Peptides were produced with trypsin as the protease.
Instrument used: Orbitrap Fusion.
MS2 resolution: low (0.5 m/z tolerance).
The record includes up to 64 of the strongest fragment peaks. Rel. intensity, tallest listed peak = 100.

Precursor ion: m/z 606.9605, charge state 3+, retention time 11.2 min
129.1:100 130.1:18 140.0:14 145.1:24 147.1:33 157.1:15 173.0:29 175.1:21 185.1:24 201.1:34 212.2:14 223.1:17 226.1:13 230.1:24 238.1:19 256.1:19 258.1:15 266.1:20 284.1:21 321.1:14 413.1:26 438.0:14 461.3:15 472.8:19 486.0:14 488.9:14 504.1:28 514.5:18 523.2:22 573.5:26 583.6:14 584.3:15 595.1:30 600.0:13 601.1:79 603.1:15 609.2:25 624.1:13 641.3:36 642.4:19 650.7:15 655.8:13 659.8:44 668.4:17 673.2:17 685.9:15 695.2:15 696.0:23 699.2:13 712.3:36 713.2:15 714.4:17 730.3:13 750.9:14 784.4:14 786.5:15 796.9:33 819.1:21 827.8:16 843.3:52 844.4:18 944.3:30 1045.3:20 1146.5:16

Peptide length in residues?
Its length is 17 residues.

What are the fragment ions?
147.1 -> y1; 504.1 -> y4; 641.3 -> y5; 321.1 -> y5++; 712.3 -> y6; 843.3 -> y7; 944.3 -> y8; 472.8 -> y8++; 1045.3 -> y9; 523.2 -> y9++; 1146.5 -> y10; 609.2 -> y11++; 659.8 -> y12++; 230.1 -> b2; 673.2 -> b7; 488.9 -> b10++; 129.1 -> y1-H2O; 750.9 -> y14-H2O++; 413.1 -> b4-NH3; 827.8 -> b16-H2O++; 695.2 -> y13++ or y6-NH3; 601.1 -> p-H2O+++; 642.4 -> y5 13C; 713.2 -> y6 13C; 844.4 -> y7 13C

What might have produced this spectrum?
QTAEATATTTMAHTQQK
Est. probability: 99%

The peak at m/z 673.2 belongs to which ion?
The ion b7 accounts for m/z 673.2: the first 7 residues (QTAEATA), charge 1+.

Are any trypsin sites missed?
No site was missed.

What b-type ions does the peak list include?
b2, b7 and b10.